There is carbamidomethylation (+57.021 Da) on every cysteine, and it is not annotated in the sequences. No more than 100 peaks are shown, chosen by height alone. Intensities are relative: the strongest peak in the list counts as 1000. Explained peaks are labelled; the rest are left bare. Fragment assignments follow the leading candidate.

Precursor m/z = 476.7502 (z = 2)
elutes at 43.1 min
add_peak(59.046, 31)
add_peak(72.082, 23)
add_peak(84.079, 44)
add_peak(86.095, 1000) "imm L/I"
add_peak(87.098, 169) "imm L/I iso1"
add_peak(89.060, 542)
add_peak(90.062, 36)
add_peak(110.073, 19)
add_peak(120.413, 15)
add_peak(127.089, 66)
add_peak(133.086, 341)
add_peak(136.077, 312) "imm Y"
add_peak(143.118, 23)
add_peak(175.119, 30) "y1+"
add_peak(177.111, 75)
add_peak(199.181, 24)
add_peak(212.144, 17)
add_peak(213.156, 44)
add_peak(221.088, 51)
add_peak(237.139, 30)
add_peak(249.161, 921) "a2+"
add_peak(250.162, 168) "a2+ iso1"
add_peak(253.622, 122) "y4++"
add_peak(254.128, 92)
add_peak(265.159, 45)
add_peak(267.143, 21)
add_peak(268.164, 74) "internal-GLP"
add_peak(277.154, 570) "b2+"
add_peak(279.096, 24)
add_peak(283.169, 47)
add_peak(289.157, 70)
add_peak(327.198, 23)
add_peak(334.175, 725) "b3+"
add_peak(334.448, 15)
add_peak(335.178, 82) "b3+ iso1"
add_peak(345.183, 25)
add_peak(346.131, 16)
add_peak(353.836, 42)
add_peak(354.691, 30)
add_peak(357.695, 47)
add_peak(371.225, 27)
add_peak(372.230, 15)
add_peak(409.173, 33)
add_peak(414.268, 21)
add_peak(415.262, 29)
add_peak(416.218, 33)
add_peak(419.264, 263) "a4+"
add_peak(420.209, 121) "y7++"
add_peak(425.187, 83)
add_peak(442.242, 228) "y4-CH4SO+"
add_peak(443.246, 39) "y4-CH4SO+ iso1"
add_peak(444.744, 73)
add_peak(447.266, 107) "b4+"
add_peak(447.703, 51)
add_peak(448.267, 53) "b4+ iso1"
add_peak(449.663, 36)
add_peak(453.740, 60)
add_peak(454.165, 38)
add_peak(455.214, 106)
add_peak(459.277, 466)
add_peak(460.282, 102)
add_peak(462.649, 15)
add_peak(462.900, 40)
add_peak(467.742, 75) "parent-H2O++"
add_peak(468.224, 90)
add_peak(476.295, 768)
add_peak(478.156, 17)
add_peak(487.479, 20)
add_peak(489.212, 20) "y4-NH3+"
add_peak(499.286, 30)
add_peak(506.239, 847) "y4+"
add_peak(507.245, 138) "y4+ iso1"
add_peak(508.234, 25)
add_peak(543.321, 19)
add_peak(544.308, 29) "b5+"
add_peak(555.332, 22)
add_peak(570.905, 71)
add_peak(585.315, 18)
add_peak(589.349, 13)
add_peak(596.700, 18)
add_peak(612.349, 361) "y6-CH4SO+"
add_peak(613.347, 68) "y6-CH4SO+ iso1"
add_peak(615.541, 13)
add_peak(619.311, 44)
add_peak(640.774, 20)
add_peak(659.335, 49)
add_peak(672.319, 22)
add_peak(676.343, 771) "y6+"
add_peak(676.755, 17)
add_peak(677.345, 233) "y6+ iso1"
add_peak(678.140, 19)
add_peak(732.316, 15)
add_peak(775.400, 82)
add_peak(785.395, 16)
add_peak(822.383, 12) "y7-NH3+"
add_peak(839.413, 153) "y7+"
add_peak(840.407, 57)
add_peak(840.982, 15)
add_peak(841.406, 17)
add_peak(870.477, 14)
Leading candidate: IYGLPSM(ox)R, probability 99%
Mods: oxidation on M7
Error: +1.1 ppm
Share of listed intensity explained: 62%
Backbone bonds with an ion: 6 of 7
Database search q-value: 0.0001
Organism: Haloferax mediterranei
Neutral mass: 951.486 Da
Stretches of unproven order: S6-M7

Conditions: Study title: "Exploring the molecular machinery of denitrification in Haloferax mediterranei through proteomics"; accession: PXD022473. In terms of species, the sample is from Haloferax mediterranei ATCC 33500. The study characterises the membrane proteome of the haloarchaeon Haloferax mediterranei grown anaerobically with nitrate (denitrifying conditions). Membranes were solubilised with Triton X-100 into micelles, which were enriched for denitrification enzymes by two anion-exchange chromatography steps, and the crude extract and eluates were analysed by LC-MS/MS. Sample conditions: strain: R-4 (ATCC 33500); material: membrane fraction (detergent micelles); genotype: wild type; treatment: anaerobic with 50 mM nitrate (denitrifying); time: 6 days anaerobic incubation; medium: 20% salt water with 0.5% yeast extract; extract: Triton X-100 solubilised membrane proteins; method: reversed-phase peptide LC, positive ESI QTOF, Auto MS/MS. Proteins were cut into peptides with trypsin. Fragmentation was done with CID.